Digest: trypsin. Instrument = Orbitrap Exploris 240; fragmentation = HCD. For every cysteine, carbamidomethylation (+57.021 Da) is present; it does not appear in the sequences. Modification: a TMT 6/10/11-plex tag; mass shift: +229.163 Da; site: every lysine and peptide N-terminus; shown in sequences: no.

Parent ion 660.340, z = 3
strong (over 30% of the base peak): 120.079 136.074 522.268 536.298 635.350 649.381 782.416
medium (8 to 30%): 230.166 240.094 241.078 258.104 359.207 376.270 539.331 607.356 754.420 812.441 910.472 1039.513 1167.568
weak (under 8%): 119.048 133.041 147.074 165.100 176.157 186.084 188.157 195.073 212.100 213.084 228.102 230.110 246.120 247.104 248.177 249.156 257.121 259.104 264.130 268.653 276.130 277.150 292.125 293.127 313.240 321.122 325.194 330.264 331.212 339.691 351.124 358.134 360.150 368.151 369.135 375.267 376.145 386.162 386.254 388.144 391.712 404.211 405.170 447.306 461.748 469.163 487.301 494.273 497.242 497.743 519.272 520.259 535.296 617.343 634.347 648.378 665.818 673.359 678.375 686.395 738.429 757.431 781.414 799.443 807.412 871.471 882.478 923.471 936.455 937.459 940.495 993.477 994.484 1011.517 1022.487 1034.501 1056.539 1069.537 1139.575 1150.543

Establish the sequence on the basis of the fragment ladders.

The precursor ion (m/z 660.340, charge 3+) has a neutral mass of 1977.998 Da.

Reading the y ions from the C-terminus, with water plus a proton (19.018) as the start:
y1 376.270: +357.252 = K(+229.16)
y2 536.298: +160.028 = C(+57.02)
y3 649.381: +113.083 = L/I
y4 812.441: +163.060 = Y
y5 940.495: +128.054 = Q
y6 1069.537: +129.042 = E
Beyond the last y ion, up to the whole peptide (MH+): 909.47 = a gap, not read here

We read the b series from the N-terminus, starting from a proton (1.007):
b1 359.207: +358.200 = E with the terminal +229.16
b2 522.268: +163.061 = Y
b3 635.350: +113.082 = L/I
b4 782.416: +147.066 = F
b5 910.472: +128.056 = Q
b6 1039.513: +129.041 = E
b7 1167.568: +128.055 = Q

The assignment is EYLFQEQYLCK, and calculation gives its mass as 1978.028 Da. Telling L from I takes more than these masses.

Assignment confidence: confident
Peak annotations: 120.08 = immonium F | 133.04 = immonium C(cam) | 136.07 = immonium Y | 230.11 = internal-QE-CO | 230.17 = whole tag | 240.09 = internal-QE-H2O | 249.16 = internal-YL-CO | 258.10 = internal-QE | 264.13 = internal-QY-CO | 268.65 = y2++ | 276.13 = internal-FQ | 277.15 = internal-YL | 292.13 = internal-QY | 325.19 = y3++ | 331.21 = a1 | 359.21 = b1 | 368.15 = internal-QEQ-H2O | 376.27 = y1 | 386.16 = internal-QEQ | 405.17 = internal-FQE | 494.27 = a2 | 519.27 = y2-NH3 | 522.27 = b2 | 536.30 = y2 | 607.36 = a3 | 617.34 = b3-H2O | 635.35 = b3 | 649.38 = y3 | 754.42 = a4 | 782.42 = b4 | 812.44 = y4 | 882.48 = a5 | 910.47 = b5 | 923.47 = y5-NH3 | 940.50 = y5 | 1011.52 = a6 | 1022.49 = b6-NH3 | 1039.51 = b6 | 1069.54 = y6 | 1139.58 = a7 | 1150.54 = b7-NH3 | 1167.57 = b7